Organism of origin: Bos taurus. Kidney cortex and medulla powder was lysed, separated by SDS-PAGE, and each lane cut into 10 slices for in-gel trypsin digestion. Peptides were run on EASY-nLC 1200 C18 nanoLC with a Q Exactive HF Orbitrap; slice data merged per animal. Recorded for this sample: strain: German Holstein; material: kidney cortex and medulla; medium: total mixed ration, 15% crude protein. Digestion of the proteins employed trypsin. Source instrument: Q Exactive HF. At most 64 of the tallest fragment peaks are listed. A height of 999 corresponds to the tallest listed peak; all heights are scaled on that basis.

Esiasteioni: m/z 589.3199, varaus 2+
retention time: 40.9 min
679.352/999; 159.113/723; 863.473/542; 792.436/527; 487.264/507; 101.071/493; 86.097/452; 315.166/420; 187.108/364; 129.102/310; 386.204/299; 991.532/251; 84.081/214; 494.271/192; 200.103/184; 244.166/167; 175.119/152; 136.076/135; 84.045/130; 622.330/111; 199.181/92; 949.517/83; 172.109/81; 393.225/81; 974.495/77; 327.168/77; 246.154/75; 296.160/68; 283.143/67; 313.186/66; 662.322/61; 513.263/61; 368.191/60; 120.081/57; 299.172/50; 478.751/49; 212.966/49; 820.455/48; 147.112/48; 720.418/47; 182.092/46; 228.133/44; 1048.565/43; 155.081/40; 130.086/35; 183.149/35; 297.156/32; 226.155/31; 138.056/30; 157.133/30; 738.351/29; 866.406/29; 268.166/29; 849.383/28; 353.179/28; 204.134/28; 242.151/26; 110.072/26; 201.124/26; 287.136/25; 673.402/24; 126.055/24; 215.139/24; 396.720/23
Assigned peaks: {"y1": 175.12, "y2": 246.15, "y3": 393.23, "y4": 494.27, "y5": 622.33, "y6": 679.35, "y7": 792.44, "y7²⁺": 396.72, "y8": 863.47, "y9": 991.53, "b2": 187.11, "b3": 315.17, "b4": 386.20, "y6-NH3": 662.32, "y9-H2O²⁺": 487.26, "b3-H2O": 297.16, "b4-H2O": 368.19, "a2": 159.11, "int QA-CO": 172.11, "int QA": 200.10, "int VQ": 228.13, "int ALG": 242.15, "int GQT": 287.14, "int VQA": 299.17, "int QAL": 313.19, "imm. Q-NH3": 84.05, "imm. L/I": 86.10, "imm. Q": 101.07, "imm. F": 120.08}
Proposed peptide: SVQALGQTFAR
Conf.: very strong, 99%
Close rivals: none
PTMs: none; Elemental formula: C51H84N16O16; Monoisotopic mass: 1176.6251 Da; Matched intensity: 76%; Order not fixed by the main ion series: S1-V2